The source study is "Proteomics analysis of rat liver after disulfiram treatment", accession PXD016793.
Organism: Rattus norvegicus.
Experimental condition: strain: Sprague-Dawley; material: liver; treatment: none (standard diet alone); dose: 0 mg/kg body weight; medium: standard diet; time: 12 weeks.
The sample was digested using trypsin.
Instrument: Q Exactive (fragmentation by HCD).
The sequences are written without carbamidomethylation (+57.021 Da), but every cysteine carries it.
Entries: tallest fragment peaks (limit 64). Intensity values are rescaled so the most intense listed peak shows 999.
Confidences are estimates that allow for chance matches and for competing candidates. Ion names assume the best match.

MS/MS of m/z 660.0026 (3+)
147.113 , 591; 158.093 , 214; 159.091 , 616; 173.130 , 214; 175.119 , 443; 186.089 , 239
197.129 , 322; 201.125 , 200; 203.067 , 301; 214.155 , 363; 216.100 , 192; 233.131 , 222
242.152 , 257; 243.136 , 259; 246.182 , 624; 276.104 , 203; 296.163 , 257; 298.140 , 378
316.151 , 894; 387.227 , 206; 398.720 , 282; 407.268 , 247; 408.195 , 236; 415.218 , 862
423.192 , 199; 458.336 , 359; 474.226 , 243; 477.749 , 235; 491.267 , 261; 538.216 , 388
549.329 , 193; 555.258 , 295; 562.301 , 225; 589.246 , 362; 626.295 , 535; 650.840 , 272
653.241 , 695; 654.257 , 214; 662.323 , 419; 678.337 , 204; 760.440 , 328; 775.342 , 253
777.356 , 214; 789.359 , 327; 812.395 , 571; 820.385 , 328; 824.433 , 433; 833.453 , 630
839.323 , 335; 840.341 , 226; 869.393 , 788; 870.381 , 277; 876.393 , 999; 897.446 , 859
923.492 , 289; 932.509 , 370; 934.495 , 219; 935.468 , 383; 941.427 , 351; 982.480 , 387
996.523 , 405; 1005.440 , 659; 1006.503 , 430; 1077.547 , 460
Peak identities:
ion	m/z
y1	147.113
y3	407.268
y5	549.329
y8	897.446
y9	996.523
b3	276.104
b8	869.393
b9	982.480
y8-CH4SO	833.453
b15-H2O 2+	777.356
Putative IDs:
1. GAM(+15.99)LTHQNIVSNM(+15.99)AAFLK | fairly high
PTMs: oxidation on M3 and oxidation on M13
Calculated mass: 1976.9812 Da
Mass error: +2.4 ppm
Explained intensity: 19%
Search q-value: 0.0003
Protein: Long-chain-fatty-acid--CoA ligase 5 (Acsl5, O88813)
Species: Rattus norvegicus
Observed mass: 1976.986 Da
Order taken from the database: G1-M3, L4-N8, S11-M13, F16-L17
Probable second peptide in the scan: YPIEHGIITNWDDM(+15.99)EK (3+, m/z 659.64): y3 423.192, y4 538.216, y5 653.241, y6 839.323